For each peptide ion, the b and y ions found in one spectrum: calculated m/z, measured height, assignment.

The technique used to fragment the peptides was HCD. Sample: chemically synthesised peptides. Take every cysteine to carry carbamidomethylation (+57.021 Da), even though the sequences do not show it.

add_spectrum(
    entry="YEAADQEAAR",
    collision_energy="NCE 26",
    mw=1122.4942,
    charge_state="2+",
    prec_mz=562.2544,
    peakList=[
    (175.119, 3.0, "y1"),
    (246.156, 4.0, "y2"),
    (293.113, 85.0, "b2"),
    (317.193, 7.0, "y3"),
    (345.164, 2.0, "y6 2+"),
    (364.150, 27.0, "b3"),
    (380.683, 1.0, "y7 2+"),
    (416.201, 8.0, "y8 2+"),
    (435.187, 5.0, "b4"),
    (446.236, 8.0, "y4"),
    (480.723, 3.0, "y9 2+"),
    (550.214, 3.0, "b5"),
    (574.294, 13.0, "y5"),
    (689.321, 27.0, "y6"),
    (760.358, 31.0, "y7"),
    (831.396, 100.0, "y8"),
    (960.438, 10.0, "y9")
]
)

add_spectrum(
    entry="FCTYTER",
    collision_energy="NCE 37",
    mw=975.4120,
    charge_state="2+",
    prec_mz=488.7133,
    peakList=[
    (175.119, 41.0, "y1"),
    (304.162, 8.0, "y2"),
    (308.106, 10.0, "b2"),
    (405.209, 25.0, "y3"),
    (415.179, 1.0, "y6 2+"),
    (568.273, 41.0, "y4"),
    (669.320, 100.0, "y5"),
    (829.351, 41.0, "y6")
]
)

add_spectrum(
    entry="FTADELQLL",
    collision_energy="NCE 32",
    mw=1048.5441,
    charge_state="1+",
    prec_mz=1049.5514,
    peakList=[
    (132.102, 25.0, "y1"),
    (245.186, 14.0, "y2"),
    (249.123, 63.0, "b2"),
    (373.245, 13.0, "y3"),
    (435.187, 77.0, "b4"),
    (564.230, 100.0, "b5"),
    (677.314, 66.0, "b6"),
    (805.373, 55.0, "b7"),
    (918.457, 23.0, "b8")
]
)